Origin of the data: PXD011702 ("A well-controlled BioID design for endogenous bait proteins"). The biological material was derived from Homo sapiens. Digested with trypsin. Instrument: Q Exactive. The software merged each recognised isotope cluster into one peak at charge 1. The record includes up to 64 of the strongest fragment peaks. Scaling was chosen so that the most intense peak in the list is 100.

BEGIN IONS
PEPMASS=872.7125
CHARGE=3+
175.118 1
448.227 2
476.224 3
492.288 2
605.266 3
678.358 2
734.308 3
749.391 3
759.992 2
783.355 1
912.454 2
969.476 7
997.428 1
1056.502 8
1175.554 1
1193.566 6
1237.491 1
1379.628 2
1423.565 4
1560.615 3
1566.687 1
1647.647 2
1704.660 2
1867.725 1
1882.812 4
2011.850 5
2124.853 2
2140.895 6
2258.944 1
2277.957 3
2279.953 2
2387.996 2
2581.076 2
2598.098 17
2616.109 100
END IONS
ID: [Gln->pyro-Glu]-QVQHEESTEGEADHSGYAGELGFR, probability 0.99
Modified residues: cyclisation to pyroglutamate on the N-terminus | Precursor error: -0.1 ppm | Intensity explained: 88% | Bond coverage: 14 of 23 | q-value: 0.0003 | Protein match: Ubiquitin recognition factor in ER-associated degradation protein 1 (UFD1, Q92890) | Protein positions: 203-226 | Organism: Homo sapiens
Explained peaks: 175.118 (y1), 448.227 (a4), 476.224 (b4), 492.288 (y4), 605.266 (b5), 678.358 (y6), 734.308 (b6), 749.391 (y7), 759.992 (y21+++), 783.355 (y15++), 912.454 (y8), 969.476 (y9), 997.428 (y19-H2O++), 1056.502 (y10), 1175.554 (y11-H2O), 1193.566 (y11), 1237.491 (b11), 1379.628 (y13), 1423.565 (b13), 1560.615 (b14), 1647.647 (b15), 1704.660 (b16), 1867.725 (b17), 1882.812 (y18), 2011.850 (y19), 2140.895 (y20), 2277.957 (y21), 2387.996 (y22-H2O), 2616.109 (parent)